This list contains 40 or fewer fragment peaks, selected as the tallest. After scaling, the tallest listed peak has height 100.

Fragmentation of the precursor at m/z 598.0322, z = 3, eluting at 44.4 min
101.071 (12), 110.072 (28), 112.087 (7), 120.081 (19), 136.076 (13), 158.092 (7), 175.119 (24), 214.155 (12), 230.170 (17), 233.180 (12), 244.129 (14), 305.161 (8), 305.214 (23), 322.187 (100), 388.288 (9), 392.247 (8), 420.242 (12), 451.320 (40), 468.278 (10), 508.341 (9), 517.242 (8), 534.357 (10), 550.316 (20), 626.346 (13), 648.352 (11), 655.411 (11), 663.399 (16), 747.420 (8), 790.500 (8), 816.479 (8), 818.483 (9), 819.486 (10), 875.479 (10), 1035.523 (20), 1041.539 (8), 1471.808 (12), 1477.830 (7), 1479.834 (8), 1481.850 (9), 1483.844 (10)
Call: (tmtpro)-DVEVVRPLEK(tmtpro) (confidence 99%)
Formula: C68[13C]14H140N16[15N]4O23
Theoretical neutral mass: 1791.0751 Da
Precursor error: -0.2 ppm
Matched intensity: 20%
Cleavages seen: 5 of 9
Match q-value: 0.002
Protein match: Nestin (NES, P48681)
Location: 599-608
Observed mass: 1791.075 Da
Order taken from the database: V2-E3, V5-R6, P7-E9
Interpreted peaks:
m/z 451.320: y(1)
m/z 790.500: y(4)
m/z 420.242: b(1)
m/z 648.352: b(3)
m/z 747.420: b(4)
m/z 392.247: a(1)
m/z 112.087: R-NH3 immonium
m/z 305.214: tag ion

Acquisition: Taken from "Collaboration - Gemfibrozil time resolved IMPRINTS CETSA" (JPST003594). Sample source (organism): Homo sapiens. Conditions of this sample: strain: PC3; fraction: 8. The peptides result from digestion with trypsin. Recorded with HCD fragmentation (instrument: Q Exactive).